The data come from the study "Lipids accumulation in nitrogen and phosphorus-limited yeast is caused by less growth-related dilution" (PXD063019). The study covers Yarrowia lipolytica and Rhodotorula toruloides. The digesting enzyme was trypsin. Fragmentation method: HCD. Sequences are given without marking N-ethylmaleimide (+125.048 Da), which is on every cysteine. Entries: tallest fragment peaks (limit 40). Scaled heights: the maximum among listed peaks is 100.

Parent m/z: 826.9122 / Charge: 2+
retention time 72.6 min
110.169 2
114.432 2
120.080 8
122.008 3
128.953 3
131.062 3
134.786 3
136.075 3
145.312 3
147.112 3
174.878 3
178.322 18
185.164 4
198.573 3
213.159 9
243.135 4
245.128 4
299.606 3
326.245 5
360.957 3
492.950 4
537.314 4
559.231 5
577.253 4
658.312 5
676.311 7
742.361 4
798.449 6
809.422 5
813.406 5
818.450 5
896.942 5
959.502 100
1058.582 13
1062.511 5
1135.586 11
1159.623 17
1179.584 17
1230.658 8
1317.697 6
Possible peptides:
1) GMFSATVPSSVEELAK [90%]
Calculated mass: 1651.8127 Da
Intensity explained: 53%
Cleavages seen: 6 of 15
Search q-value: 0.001
From protein: RNA helicase (FGENESH: predicted gene_15.40, A0A0K3CPJ3)
Taxon: Rhodotorula toruloides
Neutral mass: 1651.810 Da
Order not shown by the fragments: G1-F3, P8-A15
Marked peaks: 120.080: immonium F; 147.112: y1+; 243.135: int(EL); 577.253: b6-H2O+; 676.311: b7-H2O+; 959.502: y9+; 1058.582: y10+; 1159.623: y11+; 1230.658: y12+; 1317.697: y13+